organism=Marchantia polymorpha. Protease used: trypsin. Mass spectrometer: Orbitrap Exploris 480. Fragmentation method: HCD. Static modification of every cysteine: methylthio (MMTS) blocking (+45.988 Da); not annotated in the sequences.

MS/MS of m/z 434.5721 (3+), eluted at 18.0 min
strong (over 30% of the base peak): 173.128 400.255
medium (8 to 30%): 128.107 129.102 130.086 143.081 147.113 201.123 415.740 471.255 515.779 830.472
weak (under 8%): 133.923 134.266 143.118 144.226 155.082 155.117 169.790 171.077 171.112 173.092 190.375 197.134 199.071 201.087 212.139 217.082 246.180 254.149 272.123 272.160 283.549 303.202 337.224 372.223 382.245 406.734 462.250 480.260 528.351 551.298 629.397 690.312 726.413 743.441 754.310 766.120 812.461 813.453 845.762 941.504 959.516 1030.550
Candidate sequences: {"TVAAESNTKPGVK": "99%"}
Modified residues: none
Calculated monoisotopic mass: 1300.6987 Da
Error: -3.2 ppm
Intensity explained: 89%
Bond coverage: 11 of 12
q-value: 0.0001
Protein's organism: Marchantia polymorpha
Observed mass: 1300.694 Da
Order not shown by the fragments: T1-V2
Ion assignments:
a_2	173.128
y_4	400.255
internal AA	143.081
y_8	830.472
b_2	201.123
y_1-H2O	129.102
y_9-H2O++	471.255
y_1	147.113
y_1-NH3	130.086
y_8++	415.740
y_10++	515.779
y_9	959.516
y_7	743.441
internal AE	201.087
y_9++	480.260
y_6	629.397
internal AE-CO	173.092
y_11++	551.298
internal PG	155.082
internal VA	171.112
internal AAE	272.123
y_9-H2O	941.504
internal ES-H2O	199.071
y_7++	372.223
b_3-H2O	254.149
internal VA-CO	143.118
y_5	528.351
b_3	272.160
y_2	246.180
y_10	1030.550
y_4-H2O	382.245
y_3	303.202
y_8-H2O	812.461
y_8-H2O++	406.734
y_7-NH3	726.413
internal ES	217.082